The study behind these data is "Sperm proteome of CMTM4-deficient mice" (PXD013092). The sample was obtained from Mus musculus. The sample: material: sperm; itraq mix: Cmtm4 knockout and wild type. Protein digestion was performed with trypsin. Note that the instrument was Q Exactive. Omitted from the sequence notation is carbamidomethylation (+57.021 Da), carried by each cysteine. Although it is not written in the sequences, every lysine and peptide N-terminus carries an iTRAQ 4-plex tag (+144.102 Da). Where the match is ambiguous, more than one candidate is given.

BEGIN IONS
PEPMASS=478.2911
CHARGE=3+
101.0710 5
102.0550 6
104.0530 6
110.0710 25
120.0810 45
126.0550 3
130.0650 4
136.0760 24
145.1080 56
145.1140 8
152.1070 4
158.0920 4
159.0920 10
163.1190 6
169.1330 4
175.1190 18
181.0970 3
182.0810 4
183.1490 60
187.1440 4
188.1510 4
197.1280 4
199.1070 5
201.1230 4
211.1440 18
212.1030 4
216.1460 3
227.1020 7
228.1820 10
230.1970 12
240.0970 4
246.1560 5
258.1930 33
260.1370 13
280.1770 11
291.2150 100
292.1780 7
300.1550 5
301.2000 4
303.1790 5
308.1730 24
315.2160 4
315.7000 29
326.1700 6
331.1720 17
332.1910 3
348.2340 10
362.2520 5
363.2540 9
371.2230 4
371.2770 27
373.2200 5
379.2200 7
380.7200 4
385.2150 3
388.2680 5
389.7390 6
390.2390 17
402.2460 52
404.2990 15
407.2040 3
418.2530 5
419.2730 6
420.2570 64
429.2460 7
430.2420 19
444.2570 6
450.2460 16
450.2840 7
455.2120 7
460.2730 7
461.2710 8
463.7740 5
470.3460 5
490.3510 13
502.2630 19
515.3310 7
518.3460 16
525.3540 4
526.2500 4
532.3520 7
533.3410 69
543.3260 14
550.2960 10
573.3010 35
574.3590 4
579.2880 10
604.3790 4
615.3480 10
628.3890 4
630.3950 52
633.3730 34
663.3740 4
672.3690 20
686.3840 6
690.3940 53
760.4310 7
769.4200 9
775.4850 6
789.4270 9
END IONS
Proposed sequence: ILFDGIPLEK
Conf.: 0.99
Mods: only the fixed ones; Elemental formula: C63[13C]6H113N13[15N]2O17; Calculated monoisotopic mass: 1431.8581 Da; Precursor error: -4.6 ppm; Cleavages seen: 9 of 9; From protein: Methylmalonyl-CoA mutase, mitochondrial (Mmut, P16332); Observed mass: 1431.851 Da
Annotated peaks: {"y1": 291.2150, "y3": 533.3410, "y2": 420.2570, "int. IP-28": 183.1490, "intact tag": 145.1080, "b5": 690.3940, "y4": 630.3950, "y2-18": 402.2460, "imm F": 120.0810, "b4": 633.3730, "b1": 258.1930, "y4(2+)": 315.7000, "b2": 371.2770, "int. IP": 211.1440, "b3": 518.3460, "a3": 490.3510, "a1": 230.1970, "y3-18": 515.3310, "imm E": 102.0550}